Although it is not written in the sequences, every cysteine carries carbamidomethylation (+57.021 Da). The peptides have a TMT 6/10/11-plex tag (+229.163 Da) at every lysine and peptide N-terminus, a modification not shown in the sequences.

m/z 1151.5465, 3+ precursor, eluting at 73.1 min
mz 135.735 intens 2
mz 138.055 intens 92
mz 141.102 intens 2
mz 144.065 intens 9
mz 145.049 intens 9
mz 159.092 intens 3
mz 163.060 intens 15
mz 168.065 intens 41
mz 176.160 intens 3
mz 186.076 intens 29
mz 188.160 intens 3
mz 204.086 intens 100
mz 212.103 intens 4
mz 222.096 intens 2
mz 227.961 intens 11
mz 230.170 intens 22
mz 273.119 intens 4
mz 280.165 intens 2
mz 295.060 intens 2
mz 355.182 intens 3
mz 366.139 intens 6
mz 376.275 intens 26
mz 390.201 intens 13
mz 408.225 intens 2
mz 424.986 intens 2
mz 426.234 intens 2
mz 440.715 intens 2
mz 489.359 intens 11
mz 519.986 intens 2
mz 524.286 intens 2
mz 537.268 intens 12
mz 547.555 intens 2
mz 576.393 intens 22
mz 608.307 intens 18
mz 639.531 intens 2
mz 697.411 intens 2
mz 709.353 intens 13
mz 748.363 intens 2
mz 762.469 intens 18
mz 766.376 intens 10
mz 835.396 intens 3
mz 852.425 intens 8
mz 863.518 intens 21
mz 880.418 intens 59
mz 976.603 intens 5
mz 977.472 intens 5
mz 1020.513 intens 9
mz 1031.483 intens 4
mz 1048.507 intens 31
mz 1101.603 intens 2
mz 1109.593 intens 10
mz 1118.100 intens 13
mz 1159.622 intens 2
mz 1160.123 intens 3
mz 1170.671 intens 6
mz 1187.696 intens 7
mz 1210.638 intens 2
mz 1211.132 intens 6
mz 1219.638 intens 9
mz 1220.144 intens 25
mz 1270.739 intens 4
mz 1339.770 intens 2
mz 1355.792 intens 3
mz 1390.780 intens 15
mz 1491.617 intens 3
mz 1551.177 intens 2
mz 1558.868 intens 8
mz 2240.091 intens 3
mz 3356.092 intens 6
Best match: CFATGNPAPN(+1216.42)ITWSLK at M+1, probability 90%
Modifications: an N-glycan of composition HexNAc2Hex5 on N10
Calculated monoisotopic mass: 3450.6152 Da
Matched intensity: 83%
Bonds covered: 14 of 15
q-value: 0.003
Measured neutral mass: 3451.618 Da (M+1 peak)
Order not fixed by the main ion series: P9-N10
Explained peaks: y1 = 376.28, y2 = 489.36, y3 = 576.39, y4 = 762.47, y5 = 863.52, y6 = 976.60, y8 = 1187.70, y10 = 1355.79, b1 = 390.20, b2 = 537.27, b3 = 608.31, b4 = 709.35, b5 = 766.38, b6 = 880.42, b7 = 977.47, b8 = 1048.51, y8-NH3 = 1170.67, b5-H2O = 748.36, b8-NH3 = 1031.48, a6 = 852.43, a8 = 1020.51, oxonium HexNAc fragment = 138.06, oxonium HexNAc fragment = 144.07, oxonium HexNAc-2H2O = 168.07, oxonium HexNAc-H2O = 186.08, oxonium HexNAc = 204.09, oxonium HexHexNAc = 366.14, Y0^2 = 1118.10, Y1^2 = 1219.64, internal NP = 212.10, internal TGN = 273.12, internal PNIT = 426.23, immonium W = 159.09, cleaved tag = 230.17, Y1^2 13C = 1220.14

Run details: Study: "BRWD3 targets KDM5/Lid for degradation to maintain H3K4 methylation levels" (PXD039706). Source organism: Drosophila melanogaster. Sample conditions: material: embryos; time: 18-24 h after egg laying; extract: anti-HA immunoprecipitation; mixed conditions: BRWD3-HA IP and Oregon-R control IP, 3 replicates each. Digestion enzyme: trypsin. Instrument used: Orbitrap Fusion. Fragmentation used: HCD.